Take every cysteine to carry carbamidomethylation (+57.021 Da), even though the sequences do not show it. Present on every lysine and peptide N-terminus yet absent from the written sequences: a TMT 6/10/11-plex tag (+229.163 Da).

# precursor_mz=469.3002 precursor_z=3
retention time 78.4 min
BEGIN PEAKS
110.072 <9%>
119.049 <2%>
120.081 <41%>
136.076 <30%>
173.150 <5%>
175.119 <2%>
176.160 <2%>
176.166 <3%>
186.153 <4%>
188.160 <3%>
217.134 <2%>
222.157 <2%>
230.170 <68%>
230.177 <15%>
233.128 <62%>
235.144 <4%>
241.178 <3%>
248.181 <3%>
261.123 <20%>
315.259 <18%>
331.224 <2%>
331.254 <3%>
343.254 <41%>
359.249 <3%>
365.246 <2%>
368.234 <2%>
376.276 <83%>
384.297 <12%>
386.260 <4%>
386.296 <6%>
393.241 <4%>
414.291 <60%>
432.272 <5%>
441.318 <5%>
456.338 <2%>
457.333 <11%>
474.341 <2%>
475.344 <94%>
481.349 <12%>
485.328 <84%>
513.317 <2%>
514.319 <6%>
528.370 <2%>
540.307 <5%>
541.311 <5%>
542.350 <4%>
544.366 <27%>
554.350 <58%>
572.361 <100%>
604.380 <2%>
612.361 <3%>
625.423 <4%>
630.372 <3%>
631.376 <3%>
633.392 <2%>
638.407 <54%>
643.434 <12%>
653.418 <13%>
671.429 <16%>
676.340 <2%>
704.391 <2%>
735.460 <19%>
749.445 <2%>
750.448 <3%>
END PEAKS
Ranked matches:
- LAASVPYVK	almost certain
Modifications: only the fixed ones
Mass error: +2.9 ppm
Intensity explained: 81%
Backbone bonds with an ion: 8 of 8
Source protein: Exportin-7 (XPO7, Q9UIA9)
Organism: Homo sapiens
Stretches of unproven order: none
Peak annotations: 572.361: b4, 475.344: y2, 485.328: b3, 376.276: y1, 230.170: cleaved tag, 233.128: int. PY-CO, 414.291: b2, 554.350: b4-H2O, 638.407: y3, 343.254: b1, 136.076: Y immonium, 544.366: a4, 261.123: int. PY, 735.460: y4, 315.259: a1, 671.429: b5, 653.418: b5-H2O, 643.434: a5, 457.333: a3, 386.296: a2, 359.249: y1-NH3, 368.234: y4 2+

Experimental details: The sample was prepared from Homo sapiens. Experimental condition: run type: fraction series; material: cells; fraction: 7. Digest: trypsin. Precursors were fragmented using HCD; instrument: Q Exactive HF.